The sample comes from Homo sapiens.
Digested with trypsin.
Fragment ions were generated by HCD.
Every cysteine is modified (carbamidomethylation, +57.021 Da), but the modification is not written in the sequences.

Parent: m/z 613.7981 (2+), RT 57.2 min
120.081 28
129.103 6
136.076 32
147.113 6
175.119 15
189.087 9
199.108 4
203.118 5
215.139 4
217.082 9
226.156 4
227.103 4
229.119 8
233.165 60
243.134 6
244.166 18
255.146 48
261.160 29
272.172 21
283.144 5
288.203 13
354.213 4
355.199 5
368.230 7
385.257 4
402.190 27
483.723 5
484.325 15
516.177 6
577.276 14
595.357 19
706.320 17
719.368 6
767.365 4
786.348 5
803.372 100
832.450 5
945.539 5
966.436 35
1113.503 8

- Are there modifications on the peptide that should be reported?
  No modification to report.

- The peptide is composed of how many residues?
  Peptide length = 9 residues.

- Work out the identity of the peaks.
  - y1 +R, 175.12
- y2 +I, 288.20
- y4 +CE, 577.28
- y5 +E, 706.32
- y6 +P, 803.37
- y6^2, 402.19
- y7 +Y, 966.44
- y7^2, 483.72
- y8 +F, 1113.50
- b2 +LF, 261.16
- y6-NH3, 786.35
- a2, 233.17
- int. PE-CO, 199.11
- int. EI-CO, 215.14
- int. PE, 227.10
- int. EI, 243.13
- int. PECE, 516.18
- imm. F, 120.08
- imm. Y, 136.08

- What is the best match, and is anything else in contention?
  {"LFYPECEIR": "99%"}

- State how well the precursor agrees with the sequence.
  Expected m/z 613.7973; deviation +1.2 ppm.